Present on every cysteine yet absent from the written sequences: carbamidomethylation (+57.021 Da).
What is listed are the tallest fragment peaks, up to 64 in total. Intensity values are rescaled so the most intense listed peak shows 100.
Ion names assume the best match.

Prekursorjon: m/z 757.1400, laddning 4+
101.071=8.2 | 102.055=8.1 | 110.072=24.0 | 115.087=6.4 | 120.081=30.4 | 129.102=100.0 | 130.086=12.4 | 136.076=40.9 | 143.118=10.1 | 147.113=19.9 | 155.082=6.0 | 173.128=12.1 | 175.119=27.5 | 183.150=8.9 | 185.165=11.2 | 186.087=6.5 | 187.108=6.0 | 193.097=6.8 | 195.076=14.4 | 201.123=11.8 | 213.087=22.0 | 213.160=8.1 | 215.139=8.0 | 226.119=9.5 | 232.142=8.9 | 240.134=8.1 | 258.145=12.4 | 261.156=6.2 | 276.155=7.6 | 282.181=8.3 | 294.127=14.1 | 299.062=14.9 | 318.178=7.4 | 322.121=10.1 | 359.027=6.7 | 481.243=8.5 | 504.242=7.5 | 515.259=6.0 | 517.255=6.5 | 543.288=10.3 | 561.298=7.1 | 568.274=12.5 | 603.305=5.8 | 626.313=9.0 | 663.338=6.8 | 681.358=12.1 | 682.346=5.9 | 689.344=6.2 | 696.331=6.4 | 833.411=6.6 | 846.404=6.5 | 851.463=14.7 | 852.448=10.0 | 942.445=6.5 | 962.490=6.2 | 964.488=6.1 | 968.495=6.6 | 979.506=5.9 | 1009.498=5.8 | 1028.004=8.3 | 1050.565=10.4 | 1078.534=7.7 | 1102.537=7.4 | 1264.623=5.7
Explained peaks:
mz,ion
147.113,y1 +K
261.156,y2 +N
318.178,y3 +G
481.243,y4 +Y
568.274,y5 +S
681.358,y6 +L
851.463,y8 +GI
1050.565,y10 +AQ
626.313,b18^3
129.102,y1-H2O
130.086,y1-NH3
962.490,y9-NH3
517.255,b10-NH3^2
101.071,immonium Q
120.081,immonium F
136.076,immonium Y
Assignment: KTQTGFKGDSGGPLVCKDVAQGILSYGNK (90%)
Modifications: only the fixed ones; Formula: C131H213N37O43S; Matched intensity: 41%; Bonds covered: 9 of 28; Order not fixed by the main ion series: K1-D18, A20-Q21, G22-I23

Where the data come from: The sample was taken from Homo sapiens. The sample: material: peripheral blood mononuclear cells; treatment: inflammatory stimulation plus dexamethasone; extract: nuclear proteins; method: Q Exactive LC-MS/MS. The proteins had been digested by trypsin. Dissociation method: HCD.